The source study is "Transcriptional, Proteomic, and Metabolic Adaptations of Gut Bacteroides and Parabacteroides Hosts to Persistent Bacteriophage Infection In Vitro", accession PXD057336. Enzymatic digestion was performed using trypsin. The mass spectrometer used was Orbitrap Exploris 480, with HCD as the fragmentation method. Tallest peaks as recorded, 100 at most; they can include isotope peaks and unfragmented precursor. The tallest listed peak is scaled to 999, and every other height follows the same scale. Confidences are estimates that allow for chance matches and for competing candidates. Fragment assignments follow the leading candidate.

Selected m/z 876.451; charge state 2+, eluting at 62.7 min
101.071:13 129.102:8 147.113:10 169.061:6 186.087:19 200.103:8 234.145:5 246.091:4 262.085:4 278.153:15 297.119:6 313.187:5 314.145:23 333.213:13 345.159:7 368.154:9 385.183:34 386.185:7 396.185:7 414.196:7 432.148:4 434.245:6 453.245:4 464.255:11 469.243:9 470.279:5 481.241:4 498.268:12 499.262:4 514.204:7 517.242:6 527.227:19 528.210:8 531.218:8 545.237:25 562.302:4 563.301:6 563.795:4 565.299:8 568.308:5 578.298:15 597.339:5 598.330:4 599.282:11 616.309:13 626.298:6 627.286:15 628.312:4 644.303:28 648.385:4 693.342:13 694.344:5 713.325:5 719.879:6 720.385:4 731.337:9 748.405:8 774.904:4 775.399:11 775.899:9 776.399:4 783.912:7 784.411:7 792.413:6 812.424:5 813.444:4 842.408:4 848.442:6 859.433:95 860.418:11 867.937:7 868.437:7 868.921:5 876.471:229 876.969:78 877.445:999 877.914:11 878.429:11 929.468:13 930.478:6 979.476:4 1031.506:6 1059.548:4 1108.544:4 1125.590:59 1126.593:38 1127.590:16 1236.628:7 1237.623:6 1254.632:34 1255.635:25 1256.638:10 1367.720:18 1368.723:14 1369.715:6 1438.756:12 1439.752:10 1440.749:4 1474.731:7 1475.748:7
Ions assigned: {"147.113": "y1", "278.153": "y2", "434.245": "y4", "562.302": "y5", "693.342": "y6", "792.413": "y7", "929.468": "y8", "1125.590": "y10", "563.301": "y10^2", "1254.632": "y11", "1367.720": "y12", "1438.756": "y13", "719.879": "y13^2", "783.912": "y14^2", "186.087": "b2", "314.145": "b3", "385.183": "b4", "498.268": "b5", "1059.548": "b10", "1474.731": "b14", "129.102": "y1-H2O", "1236.628": "y11-H2O", "774.904": "y14-H2O^2", "169.061": "b2-NH3", "297.119": "b3-NH3", "368.154": "b4-NH3", "481.241": "b5-NH3", "867.937": "prec-NH3^2", "200.103": "internal QA", "313.187": "internal QAI", "101.071": "imm(Q)", "386.185": "b4 iso1", "694.344": "y6 iso1", "720.385": "y13^2 iso1", "784.411": "y14^2 iso1", "868.437": "prec-NH3^2 iso1", "930.478": "y8 iso1", "1126.593": "y10 iso1", "1127.590": "y10 iso2", "1237.623": "y11-H2O iso1", "1255.635": "y11 iso1", "1256.638": "y11 iso2", "1368.723": "y12 iso1", "1369.715": "y12 iso2", "1439.752": "y13 iso1", "1440.749": "y13 iso2"}
Best hit: GQQAIEPVHVMQGVMK, very high, 99%
PTMs: none; Elemental formula: C75H126N22O22S2; Theoretical neutral mass: 1750.8858 Da; Precursor neutral mass: 1750.887 Da; Order not fixed by the main ion series: G1-Q2, P7-V8, G13-V14